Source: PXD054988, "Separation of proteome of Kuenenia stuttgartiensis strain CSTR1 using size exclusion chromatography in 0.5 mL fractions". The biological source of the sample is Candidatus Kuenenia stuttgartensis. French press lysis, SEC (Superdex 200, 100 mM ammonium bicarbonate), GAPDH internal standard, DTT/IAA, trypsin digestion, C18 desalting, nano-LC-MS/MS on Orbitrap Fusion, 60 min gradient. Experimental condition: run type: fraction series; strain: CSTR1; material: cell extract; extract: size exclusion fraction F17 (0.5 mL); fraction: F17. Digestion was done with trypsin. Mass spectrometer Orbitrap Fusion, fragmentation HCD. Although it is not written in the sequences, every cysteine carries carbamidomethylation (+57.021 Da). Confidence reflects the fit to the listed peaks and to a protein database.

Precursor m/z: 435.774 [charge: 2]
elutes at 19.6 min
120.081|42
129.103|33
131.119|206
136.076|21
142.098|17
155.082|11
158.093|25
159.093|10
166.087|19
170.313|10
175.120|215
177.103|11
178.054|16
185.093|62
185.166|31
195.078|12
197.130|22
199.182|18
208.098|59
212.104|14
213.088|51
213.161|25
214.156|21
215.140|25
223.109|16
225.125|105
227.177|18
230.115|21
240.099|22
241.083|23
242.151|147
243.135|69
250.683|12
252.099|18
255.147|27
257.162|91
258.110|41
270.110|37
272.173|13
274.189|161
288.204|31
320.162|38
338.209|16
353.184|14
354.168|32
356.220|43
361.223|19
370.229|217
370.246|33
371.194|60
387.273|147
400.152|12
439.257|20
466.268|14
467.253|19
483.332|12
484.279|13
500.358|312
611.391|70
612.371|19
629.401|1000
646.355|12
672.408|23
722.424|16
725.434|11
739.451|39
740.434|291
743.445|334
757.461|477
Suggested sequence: IQELIVR 99%
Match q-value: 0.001
From protein: Bifunctional protein FolD (folD, Q1Q648)
Protein positions: 148-154
Species: Kuenenia stuttgartiensis
Order taken from the database: none
Matched peaks: 158.09 y1-NH3, 175.12 y1, 185.17 internal-IV-CO, 199.18 internal-LI-CO, 213.16 internal-IV, 214.16 a2, 215.14 internal-EL-CO, 225.13 b2-NH3, 227.18 internal-LI, 230.12 internal-QE-CO, 240.10 internal-QE-H2O, 242.15 b2, 243.14 internal-EL, 250.68 y4++, 257.16 y2-NH3, 258.11 internal-QE, 274.19 y2, 338.21 internal-ELI-H2O, 353.18 b3-H2O, 354.17 b3-NH3, 356.22 internal-ELI, 370.23 y6-H2O++, 370.25 y3-NH3, 371.19 b3, 387.27 y3, 466.27 b4-H2O, 467.25 b4-NH3, 483.33 y4-NH3, 484.28 b4, 500.36 y4, 611.39 y5-H2O, 612.37 y5-NH3, 629.40 y5, 739.45 y6-H2O, 740.43 y6-NH3, 757.46 y6